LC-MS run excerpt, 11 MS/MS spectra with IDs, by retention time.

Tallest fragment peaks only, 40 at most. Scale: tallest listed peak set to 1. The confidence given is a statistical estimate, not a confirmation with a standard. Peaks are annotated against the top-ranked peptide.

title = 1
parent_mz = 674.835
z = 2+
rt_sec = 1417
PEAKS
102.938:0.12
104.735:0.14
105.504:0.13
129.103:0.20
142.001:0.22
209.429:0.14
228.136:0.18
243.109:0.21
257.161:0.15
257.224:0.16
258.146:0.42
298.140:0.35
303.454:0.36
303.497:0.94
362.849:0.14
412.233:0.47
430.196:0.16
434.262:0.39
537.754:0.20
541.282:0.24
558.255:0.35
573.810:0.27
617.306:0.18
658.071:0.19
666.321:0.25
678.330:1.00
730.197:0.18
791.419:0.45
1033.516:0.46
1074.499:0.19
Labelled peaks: y3 +HQK (412.23) | y4 +E (541.28) | y5 +H (678.33) | y6 +I (791.42) | y8 +NQ (1033.52) | y9^2+ +L (573.81) | b4 (430.20) | b5 +Q (558.26) | b9 (1074.50) | b9^2+ (537.75) | y1-H2O (129.10) | y2-H2O (257.16) | y2-NH3 (258.15) | b3-H2O (298.14) | precursor-NH3^2+ (666.32) | internal-LN (228.14) | internal-NQ (243.11)
Sequence: DSLNQIHEHQK, 99%
PTMs: none | Matched intensity: 63% | Observed mass: 1347.655 Da | Stretches of unproven order: D1-S2, Q10-K11

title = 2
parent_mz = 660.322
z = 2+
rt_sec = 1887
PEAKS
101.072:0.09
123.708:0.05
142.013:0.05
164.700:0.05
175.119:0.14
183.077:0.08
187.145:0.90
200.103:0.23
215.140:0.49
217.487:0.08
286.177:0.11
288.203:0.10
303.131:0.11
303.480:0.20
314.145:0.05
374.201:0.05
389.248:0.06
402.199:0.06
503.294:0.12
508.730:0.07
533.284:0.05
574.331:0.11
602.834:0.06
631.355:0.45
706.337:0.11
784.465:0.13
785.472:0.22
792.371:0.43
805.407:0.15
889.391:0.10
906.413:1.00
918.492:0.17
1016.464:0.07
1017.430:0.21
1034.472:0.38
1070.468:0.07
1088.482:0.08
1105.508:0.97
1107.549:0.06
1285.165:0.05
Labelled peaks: y1 +R (175.12) | y2 +I (288.20) | y3 +T (389.25) | y4 +N (503.29) | y5 +A (574.33) | y6 +G (631.36) | y7 +C[+58.0055] (792.37) | y8 +N (906.41) | y9 +Q (1034.47) | y10 +A (1105.51) | b2 +TL (215.14) | b3 +A (286.18) | y8-NH3 (889.39) | y9-H2O (1016.46) | y9-H2O^2+ (508.73) | y10-NH3 (1088.48) | a2 (187.15) | internal-AQ (200.10) | internal-AQN (314.15) | imm(Q) (101.07)
Sequence: TLAQNC[+58.0055]GANTIR, 90%
Observed mass: 1318.629 Da

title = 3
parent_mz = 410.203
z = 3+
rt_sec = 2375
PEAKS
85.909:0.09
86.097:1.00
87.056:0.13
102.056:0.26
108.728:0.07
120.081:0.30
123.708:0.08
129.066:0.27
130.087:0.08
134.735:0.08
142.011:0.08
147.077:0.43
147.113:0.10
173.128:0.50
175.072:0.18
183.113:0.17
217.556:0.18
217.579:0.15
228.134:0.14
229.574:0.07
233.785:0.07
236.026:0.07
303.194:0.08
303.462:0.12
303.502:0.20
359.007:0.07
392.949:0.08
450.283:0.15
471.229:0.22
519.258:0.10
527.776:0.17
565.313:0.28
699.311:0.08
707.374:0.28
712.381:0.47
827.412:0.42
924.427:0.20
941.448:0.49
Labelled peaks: y1 +K (147.11) | y3 +RF (450.28) | y4 +D (565.31) | y5 +F (712.38) | y6 +D (827.41) | y7 +N (941.45) | y7^2+ (471.23) | y8^2+ +L (527.78) | b2 +SS (175.07) | y1-NH3 (130.09) | y7-NH3 (924.43) | y8-NH3^2+ (519.26) | a2 (147.08) | internal-LN (228.13) | imm(L/I) (86.10) | imm(N) (87.06) | imm(F) (120.08)
Sequence: SSLNDFDRFK, 99%
PTMs: none | Matched intensity: 62% | Observed mass: 1227.587 Da | Stretches of unproven order: R8-F9

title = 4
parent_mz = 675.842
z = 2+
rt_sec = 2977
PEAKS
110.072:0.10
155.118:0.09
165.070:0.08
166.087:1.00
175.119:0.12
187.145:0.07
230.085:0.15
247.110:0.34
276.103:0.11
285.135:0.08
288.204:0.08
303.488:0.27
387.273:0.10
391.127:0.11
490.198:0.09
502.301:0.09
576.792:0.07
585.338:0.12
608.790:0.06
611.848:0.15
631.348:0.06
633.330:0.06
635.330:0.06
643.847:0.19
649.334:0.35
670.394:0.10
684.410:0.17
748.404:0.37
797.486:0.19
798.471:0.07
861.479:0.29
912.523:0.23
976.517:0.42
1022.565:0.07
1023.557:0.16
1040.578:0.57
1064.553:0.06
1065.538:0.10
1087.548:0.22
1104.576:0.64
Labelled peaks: y1 +R (175.12) | y2 +L (288.20) | y3 +V (387.27) | y4 +D (502.30) | y5 +M[Oxidation] (649.33) | y6 +V (748.40) | y8 +DL (976.52) | y9 +Q (1104.58) | b2 +VM[Oxidation] (247.11) | b4 +QD (490.20) | y5-CH4SO (585.34) | y6-CH4SO (684.41) | y7-CH4SO (797.49) | y9-CH4SO (1040.58) | y9-NH3 (1087.55) | precursor-CH4SO^2+ (643.85) | internal-M[Oxidation]Q (276.10) | internal-M[Oxidation]QD (391.13)
Sequence: VM[Oxidation]QDLVM[Oxidation]DVLR, 99%
PTMs: oxidation on M2 and oxidation on M7 | Matched intensity: 56% | Observed mass: 1349.669 Da | Stretches of unproven order: V1-M2

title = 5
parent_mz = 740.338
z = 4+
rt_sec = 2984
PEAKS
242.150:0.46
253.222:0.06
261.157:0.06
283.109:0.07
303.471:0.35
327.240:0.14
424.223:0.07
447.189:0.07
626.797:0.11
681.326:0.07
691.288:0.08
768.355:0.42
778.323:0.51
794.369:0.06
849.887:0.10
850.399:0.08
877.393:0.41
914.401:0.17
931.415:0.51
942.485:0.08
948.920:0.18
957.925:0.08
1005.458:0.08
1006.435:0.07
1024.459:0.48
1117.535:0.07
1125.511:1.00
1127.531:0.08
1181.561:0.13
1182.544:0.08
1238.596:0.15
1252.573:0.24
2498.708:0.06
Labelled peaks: y2 +NK (261.16) | y3 +Y (424.22) | y5 +EQ (681.33) | y6 +S (768.36) | b8 (931.42) | b10 +HI (1181.56) | b11 +A (1252.57) | b11^2+ (626.80) | b15^2+ (849.89) | b16^2+ +E (914.40) | b17^2+ +S (957.93) | b17-H2O^2+ (948.92) | b18-H2O^2+ (1005.46) | a2 (283.11) | internal-PFSD (447.19)
Sequence: M[Oxidation]YPTHGDLHIAPFSDESLYSEQYNK, 90%
PTMs: oxidation on M1 | Matched intensity: 36% | Observed mass: 2957.323 Da | Stretches of unproven order: M1-L8, H9-I10, P12-D15, L18-Y19, E21-Q22, N24-K25
Probable co-eluting peptide: GLAITFVSDENDAK, charge 2, m/z 740.37; its peaks: b3 (242.15) | y6 (691.29) | y7 (778.32) | y8 (877.39) | y9 (1024.46) | y10 (1125.51) | y11 (1238.60)

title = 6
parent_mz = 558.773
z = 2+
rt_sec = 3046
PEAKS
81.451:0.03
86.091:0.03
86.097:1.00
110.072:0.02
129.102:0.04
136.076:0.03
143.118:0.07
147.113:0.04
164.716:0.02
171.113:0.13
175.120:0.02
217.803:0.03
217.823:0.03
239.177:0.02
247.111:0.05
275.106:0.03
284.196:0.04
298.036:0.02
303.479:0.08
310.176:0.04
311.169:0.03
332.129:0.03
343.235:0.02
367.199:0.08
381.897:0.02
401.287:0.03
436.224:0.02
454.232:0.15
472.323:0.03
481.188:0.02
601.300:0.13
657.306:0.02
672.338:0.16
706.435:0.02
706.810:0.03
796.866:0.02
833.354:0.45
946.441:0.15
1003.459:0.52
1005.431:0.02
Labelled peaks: y1 +K (147.11) | y2 +Y (310.18) | y3 +G (367.20) | y4 +S (454.23) | y5 +F (601.30) | y6 +A (672.34) | y7 +C[+58.0055] (833.35) | y8 +L (946.44) | y9 +G (1003.46) | b2 +IG (171.11) | b3 +L (284.20) | y1-H2O (129.10) | y4-H2O (436.22) | a2 (143.12) | internal-LC[+58.0055]-CO (247.11) | internal-LC[+58.0055] (275.11) | internal-GLC[+58.0055] (332.13) | imm(L/I) (86.10) | imm(Y) (136.08)
Sequence: IGLC[+58.0055]AFSGYK, 90%
Observed mass: 1115.531 Da

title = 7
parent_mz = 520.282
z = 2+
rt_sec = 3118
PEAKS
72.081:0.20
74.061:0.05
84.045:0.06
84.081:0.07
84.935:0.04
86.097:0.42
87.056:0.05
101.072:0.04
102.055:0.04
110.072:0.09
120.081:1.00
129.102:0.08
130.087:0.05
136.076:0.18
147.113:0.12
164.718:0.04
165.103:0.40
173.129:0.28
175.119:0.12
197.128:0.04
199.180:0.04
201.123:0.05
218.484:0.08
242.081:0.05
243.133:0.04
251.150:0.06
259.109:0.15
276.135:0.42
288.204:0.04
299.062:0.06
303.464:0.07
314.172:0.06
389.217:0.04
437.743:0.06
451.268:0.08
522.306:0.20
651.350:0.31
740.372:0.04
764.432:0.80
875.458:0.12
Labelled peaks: y1 +R (175.12) | y2 +L (288.20) | y3 +Y (451.27) | y4 +A (522.31) | y5 +E (651.35) | y6 +L (764.43) | b2 +FQ (276.14) | b3 +L (389.22) | y7-NH3 (875.46) | y7-H2O^2+ (437.74) | b2-NH3 (259.11) | internal-LE (243.13) | internal-LEA (314.17) | imm(E-H2O) (84.05) | imm(L/I) (86.10) | imm(Q) (101.07) | imm(E) (102.06) | imm(F) (120.08) | imm(Y) (136.08)
Sequence: FQLEAYLR, 99%
PTMs: none | Matched intensity: 68% | Observed mass: 1038.549 Da | Stretches of unproven order: F1-Q2

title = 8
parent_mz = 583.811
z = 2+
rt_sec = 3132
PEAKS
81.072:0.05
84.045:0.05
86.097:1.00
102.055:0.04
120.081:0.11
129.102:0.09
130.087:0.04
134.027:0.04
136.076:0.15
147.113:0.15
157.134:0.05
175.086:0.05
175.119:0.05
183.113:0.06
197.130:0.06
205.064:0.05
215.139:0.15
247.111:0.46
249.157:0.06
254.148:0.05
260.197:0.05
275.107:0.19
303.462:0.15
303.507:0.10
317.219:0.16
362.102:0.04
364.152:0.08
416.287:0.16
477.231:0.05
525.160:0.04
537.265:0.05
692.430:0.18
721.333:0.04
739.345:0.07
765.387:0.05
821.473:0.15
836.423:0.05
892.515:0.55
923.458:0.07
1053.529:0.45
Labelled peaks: y1 +K (147.11) | y2 +L (260.20) | y3 +G (317.22) | y4 +V (416.29) | y6 +YI (692.43) | y7 +E (821.47) | y8 +A (892.52) | y9 +C[+58.0055] (1053.53) | b2 +IC[+58.0055] (275.11) | y1-H2O (129.10) | y1-NH3 (130.09) | a2 (247.11) | internal-C[+58.0055]AE (362.10) | internal-AEY (364.15) | internal-AEYI (477.23) | imm(E-H2O) (84.05) | imm(L/I) (86.10) | imm(E) (102.06) | imm(Y) (136.08)
Sequence: IC[+58.0055]AEYIVGLK, 90%
Observed mass: 1165.607 Da

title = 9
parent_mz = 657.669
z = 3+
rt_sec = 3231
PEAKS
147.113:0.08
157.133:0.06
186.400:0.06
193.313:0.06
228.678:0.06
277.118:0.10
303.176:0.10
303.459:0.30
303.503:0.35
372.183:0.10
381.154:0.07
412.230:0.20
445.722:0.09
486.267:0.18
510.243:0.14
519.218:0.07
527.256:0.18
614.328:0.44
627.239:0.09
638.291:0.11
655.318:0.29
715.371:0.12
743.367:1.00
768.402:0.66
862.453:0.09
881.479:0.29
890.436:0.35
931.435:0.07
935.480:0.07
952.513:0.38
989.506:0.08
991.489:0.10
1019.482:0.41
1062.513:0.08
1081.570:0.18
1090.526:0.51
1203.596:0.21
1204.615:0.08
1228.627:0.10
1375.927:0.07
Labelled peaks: y1 +K (147.11) | y3 +HQ (412.23) | y4 +D (527.26) | y5 +Q (655.32) | y6 +L (768.40) | y7 +L (881.48) | y8 +A (952.51) | y9 +E (1081.57) | y10 +F (1228.63) | b4 (486.27) | b5 +Q (614.33) | b6 +E (743.37) | b6^2+ (372.18) | b7 +F (890.44) | b7^2+ (445.72) | b8 +E (1019.48) | b8^2+ (510.24) | b9 +A (1090.53) | b10 +L (1203.60) | y5-NH3 (638.29) | y8-NH3 (935.48) | a6 (715.37) | a8 (991.49) | internal-EF (277.12) | internal-QDH (381.15)
Sequence: RSELQEFEALLQDHQK, 99%
PTMs: none | Matched intensity: 80% | Observed mass: 1969.985 Da | Stretches of unproven order: R1-L4, H14-Q15

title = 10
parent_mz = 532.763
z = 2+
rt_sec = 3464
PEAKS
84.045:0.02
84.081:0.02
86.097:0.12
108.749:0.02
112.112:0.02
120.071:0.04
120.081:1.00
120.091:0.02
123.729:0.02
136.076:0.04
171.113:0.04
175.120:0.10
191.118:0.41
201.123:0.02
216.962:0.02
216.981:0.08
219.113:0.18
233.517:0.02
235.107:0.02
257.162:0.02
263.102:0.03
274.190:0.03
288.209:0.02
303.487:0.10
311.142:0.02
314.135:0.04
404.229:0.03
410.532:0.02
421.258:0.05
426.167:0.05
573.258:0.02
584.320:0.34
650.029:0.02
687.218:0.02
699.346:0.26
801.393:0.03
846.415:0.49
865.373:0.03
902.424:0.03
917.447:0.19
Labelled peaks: y1 +R (175.12) | y2 +V (274.19) | y3 +F (421.26) | y4 +Y (584.32) | y5 +D (699.35) | y6 +F (846.42) | y7 +A (917.45) | b2 +FA (219.11) | y2-NH3 (257.16) | y3-NH3 (404.23) | a2 (191.12) | internal-FD-CO (235.11) | internal-FD (263.10) | internal-YF (311.14) | internal-FDY (426.17) | imm(F) (120.08) | imm(Y) (136.08)
Sequence: FAFDYFVR, 99%
PTMs: none | Matched intensity: 81% | Observed mass: 1063.511 Da | Stretches of unproven order: none

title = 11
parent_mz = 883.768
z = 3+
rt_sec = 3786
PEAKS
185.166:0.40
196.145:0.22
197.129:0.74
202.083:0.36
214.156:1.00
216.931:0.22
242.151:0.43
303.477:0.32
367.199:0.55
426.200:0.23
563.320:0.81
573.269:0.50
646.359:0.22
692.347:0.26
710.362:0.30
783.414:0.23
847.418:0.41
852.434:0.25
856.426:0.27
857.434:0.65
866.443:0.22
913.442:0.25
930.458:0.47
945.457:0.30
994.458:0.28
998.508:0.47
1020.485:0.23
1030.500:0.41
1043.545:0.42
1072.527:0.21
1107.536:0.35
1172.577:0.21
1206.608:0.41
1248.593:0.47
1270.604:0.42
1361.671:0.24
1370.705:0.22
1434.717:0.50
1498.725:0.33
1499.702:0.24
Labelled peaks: y3 +GYK (367.20) | y5 +PV (563.32) | y6 +M[Oxidation] (710.36) | y7 +H (847.42) | y8 +M[Oxidation] (994.46) | y9 +L (1107.54) | y10 +Y (1270.60) | y11^2+ +L (692.35) | y12 +D (1498.73) | y15^2+ +DYI (945.46) | y17^2+ +GL (1030.50) | b2 +QL (242.15) | y6-CH4SO (646.36) | y7-CH4SO (783.41) | y8-CH4SO (930.46) | y9-CH4SO (1043.55) | y10-CH4SO (1206.61) | y12-CH4SO (1434.72) | y17-CH4SO^2+ (998.51) | b4-NH3 (426.20) | b5-NH3 (573.27) | b8-H2O (857.43) | b9-H2O (1020.49) | b11-H2O (1248.59) | b12-H2O (1361.67) | a2 (214.16) | internal-PV (197.13) | internal-SN (202.08)
Sequence: QLSNFGLDYIDLYLM[Oxidation]HM[Oxidation]PVGYK, 90%
PTMs: oxidation on M15 and oxidation on M17 | Matched intensity: 80% | Observed mass: 2648.282 Da | Stretches of unproven order: Q1-L2, S3-F5, G6-L7, D8-I10, P18-V19, G20-K22

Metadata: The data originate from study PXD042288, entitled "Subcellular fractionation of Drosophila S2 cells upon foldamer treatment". Source species: Drosophila melanogaster. The study examines how synthetic foldamers that mimic double-stranded DNA affect the chromatin-bound proteome, with a focus on interference with the origin recognition complex. Drosophila cells were grown with 10 µM foldamer or without foldamer for 48 h, then separated into subcellular fractions for proteomic comparison. The sample: material: cultured cells; medium: Schneider's Drosophila medium; time: 48 h. Digest: trypsin. Instrument and fragmentation method: Q Exactive HF, HCD.